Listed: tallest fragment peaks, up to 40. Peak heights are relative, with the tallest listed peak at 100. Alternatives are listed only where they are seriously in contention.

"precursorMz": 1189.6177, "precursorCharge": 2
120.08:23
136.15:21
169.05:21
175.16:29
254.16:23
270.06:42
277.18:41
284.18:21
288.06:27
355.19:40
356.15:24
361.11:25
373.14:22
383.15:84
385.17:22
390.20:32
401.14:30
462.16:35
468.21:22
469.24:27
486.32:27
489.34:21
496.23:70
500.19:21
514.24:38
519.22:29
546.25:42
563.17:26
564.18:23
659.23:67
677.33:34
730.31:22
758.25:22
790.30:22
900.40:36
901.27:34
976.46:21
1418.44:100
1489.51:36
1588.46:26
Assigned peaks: 136.15 immonium Y | 169.05 b2-H2O | 175.16 y1 | 270.06 b3-H2O | 288.06 b3 | 373.14 a4 | 383.15 b4-H2O | 401.14 b4 | 462.16 y4 | 486.32 a5 | 496.23 b5-H2O | 514.24 b5 | 546.25 y5-NH3 | 563.17 y5 | 659.23 b6-H2O | 677.33 b6 | 790.30 b7 | 976.46 y8 | 1418.44 y12 | 1489.51 y13 | 1588.46 y14
Proposed peptide: EGTILYIVAPESENWLTLSSR
Assignment confidence: high
Other candidates: none
Molecular formula: C107H168N26O35
Calculated mass: 2377.2165 Da
Share of listed intensity explained: 62%
Bonds covered: 11 of 20
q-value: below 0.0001
From protein: Uncharacterized protein (SPN3US_0210, G5DEV3)
Location: 16-36
Taxon: Salmonella phage
Neutral mass: 2377.221 Da

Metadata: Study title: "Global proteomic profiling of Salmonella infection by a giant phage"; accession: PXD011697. The biological source of the sample is Salmonella phage SPN3US. Sample conditions: material: cells; medium: M9CA medium with glucose. Peptides were generated by digestion with trypsin. The spectra were recorded on Orbitrap Fusion Lumos. Low-resolution MS/MS; allow 0.5 m/z on fragment masses.